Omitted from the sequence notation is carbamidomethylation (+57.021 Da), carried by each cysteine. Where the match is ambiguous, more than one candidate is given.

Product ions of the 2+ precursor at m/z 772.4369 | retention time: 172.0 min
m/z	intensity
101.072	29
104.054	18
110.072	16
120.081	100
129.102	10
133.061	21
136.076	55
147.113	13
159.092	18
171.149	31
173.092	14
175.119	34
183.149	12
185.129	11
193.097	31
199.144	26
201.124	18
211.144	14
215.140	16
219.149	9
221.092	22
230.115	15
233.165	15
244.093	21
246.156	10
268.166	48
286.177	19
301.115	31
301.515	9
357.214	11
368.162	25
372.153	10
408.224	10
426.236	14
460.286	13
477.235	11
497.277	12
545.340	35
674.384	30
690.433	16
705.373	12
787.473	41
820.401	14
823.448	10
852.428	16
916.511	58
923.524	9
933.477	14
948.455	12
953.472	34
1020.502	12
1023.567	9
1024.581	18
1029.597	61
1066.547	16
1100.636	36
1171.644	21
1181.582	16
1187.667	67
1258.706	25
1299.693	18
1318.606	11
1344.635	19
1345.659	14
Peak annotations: 175.12: y1 +R | 545.34: y5 | 674.38: y6 +E | 787.47: y7 +L | 916.51: y8 +E | 1029.60: y9 +L | 1100.64: y10 +A | 1187.67: y11 +S | 1258.71: y12 +A | 173.09: b2 +AT | 286.18: b3 +L | 357.21: b4 +A | 268.17: b3-H2O | 426.24: b5-H2O | 497.28: b6-H2O | 230.12: internal ASA
Proposed sequence: ATLASALELEGTVLR (confidence 0.99)
Mods: none; Theoretical neutral mass: 1542.8617 Da; Intensity explained: 36%; Backbone bonds with an ion: 10 of 14; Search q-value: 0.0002; Protein's organism: Gallus gallus

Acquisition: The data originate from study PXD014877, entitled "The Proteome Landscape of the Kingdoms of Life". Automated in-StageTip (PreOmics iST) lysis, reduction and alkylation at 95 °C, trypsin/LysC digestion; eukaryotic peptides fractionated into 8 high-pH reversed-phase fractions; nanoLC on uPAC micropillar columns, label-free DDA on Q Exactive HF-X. The sample: organism: Gallus gallus; fraction: high-pH fraction 7. Proteolytic enzyme: trypsin. MS2 fragmentation method: HCD.